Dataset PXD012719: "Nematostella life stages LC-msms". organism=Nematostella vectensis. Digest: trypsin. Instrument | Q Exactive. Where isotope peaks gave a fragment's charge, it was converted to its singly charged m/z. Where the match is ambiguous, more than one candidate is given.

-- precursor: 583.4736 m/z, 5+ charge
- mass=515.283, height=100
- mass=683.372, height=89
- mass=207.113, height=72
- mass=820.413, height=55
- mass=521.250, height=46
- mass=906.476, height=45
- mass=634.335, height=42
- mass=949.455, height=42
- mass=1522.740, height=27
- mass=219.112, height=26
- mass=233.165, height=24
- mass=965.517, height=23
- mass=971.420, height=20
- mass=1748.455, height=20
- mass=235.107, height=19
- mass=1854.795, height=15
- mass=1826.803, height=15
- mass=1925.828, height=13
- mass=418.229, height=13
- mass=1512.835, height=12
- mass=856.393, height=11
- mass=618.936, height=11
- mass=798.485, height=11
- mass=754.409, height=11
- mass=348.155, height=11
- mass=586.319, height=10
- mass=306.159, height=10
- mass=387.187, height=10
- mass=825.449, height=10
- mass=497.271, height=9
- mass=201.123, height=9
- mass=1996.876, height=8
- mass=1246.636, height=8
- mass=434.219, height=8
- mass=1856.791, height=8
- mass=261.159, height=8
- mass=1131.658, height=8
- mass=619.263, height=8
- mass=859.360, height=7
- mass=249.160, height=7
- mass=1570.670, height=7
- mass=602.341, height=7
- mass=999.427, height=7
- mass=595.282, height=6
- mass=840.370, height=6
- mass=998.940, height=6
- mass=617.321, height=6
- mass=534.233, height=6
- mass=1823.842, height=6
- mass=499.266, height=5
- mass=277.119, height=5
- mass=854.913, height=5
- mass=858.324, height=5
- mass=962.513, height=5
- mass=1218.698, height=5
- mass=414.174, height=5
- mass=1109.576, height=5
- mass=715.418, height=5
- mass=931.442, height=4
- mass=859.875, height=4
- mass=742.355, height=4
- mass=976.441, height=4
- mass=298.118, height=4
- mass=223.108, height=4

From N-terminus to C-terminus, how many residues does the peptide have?
The peptide is 26 residues long.

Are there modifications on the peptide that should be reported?
Negative.

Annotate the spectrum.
{"y4": 418.229, "y5 +P": 515.283, "y6 +A": 586.319, "y7 +P": 683.372, "y8 +A": 754.409, "y9 +A": 825.449, "y10 +H": 962.513, "y11 +F": 1109.576, "y12 +H": 1246.636, "y14 +FE": 1522.740, "y15^2 +W": 854.913, "y16 +D": 1823.842, "b2 +AY": 235.107, "b9": 976.441, "y5-H2O": 497.271, "a2": 207.113, "internal-FEH": 414.174}

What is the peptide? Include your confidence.
AYLSAHDAFNDWFEHFHAAPAPPSSK
Confidence in the match: near certain, 99%
Alternatives: none found

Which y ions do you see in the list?
y4, y5, y6, y7, y8, y9, y10, y11, y12, y14, y15 and y16.

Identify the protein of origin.
Nuclear pore complex protein (NEMVEDRAFT_v1g160160, A7RLJ0), residues 513 to 538.